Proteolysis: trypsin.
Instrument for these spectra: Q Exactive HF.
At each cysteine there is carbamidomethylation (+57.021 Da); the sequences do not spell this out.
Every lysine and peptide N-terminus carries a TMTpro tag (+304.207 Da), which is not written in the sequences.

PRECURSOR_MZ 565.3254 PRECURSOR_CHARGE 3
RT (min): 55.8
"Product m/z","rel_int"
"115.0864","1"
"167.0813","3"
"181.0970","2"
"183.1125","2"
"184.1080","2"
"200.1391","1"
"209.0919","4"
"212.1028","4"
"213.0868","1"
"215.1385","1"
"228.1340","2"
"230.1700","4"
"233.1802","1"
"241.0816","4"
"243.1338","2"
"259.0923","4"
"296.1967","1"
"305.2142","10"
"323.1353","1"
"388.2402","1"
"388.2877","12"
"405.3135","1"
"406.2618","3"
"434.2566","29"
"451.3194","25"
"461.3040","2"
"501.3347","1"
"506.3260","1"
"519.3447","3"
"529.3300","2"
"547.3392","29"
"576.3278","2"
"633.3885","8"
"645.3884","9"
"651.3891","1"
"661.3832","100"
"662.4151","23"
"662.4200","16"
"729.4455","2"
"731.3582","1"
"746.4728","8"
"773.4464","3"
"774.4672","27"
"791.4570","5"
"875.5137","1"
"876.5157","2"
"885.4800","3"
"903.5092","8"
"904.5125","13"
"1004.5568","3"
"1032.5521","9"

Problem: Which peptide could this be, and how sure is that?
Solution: ELNIEEPNK [0.99]

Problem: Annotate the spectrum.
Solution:
- 451.3194: y1+
- 662.4151: y3+
- 791.4570: y4+
- 434.2566: b1+
- 547.3392: b2+
- 661.3832: b3+
- 774.4672: b4+
- 903.5092: b5+
- 1032.5521: b6+
- 645.3884: y3-NH3+
- 773.4464: y4-H2O+
- 529.3300: b2-H2O+
- 406.2618: a1+
- 519.3447: a2+
- 633.3885: a3+
- 746.4728: a4+
- 875.5137: a5+
- 1004.5568: a6+
- 184.1080: internal PN-CO
- 200.1391: internal LN-CO
- 212.1028: internal PN
- 215.1385: internal IE-CO
- 228.1340: internal LN
- 241.0816: internal EE-H2O
- 243.1338: internal IE
- 259.0923: internal EE
- 305.2142: tag ion

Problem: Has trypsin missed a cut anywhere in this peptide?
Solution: It has none.

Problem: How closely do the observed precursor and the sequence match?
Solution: Calculated m/z: 565.3254; error: 0.0 ppm.

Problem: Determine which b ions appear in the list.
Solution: b1, b2, b3, b4, b5 and b6.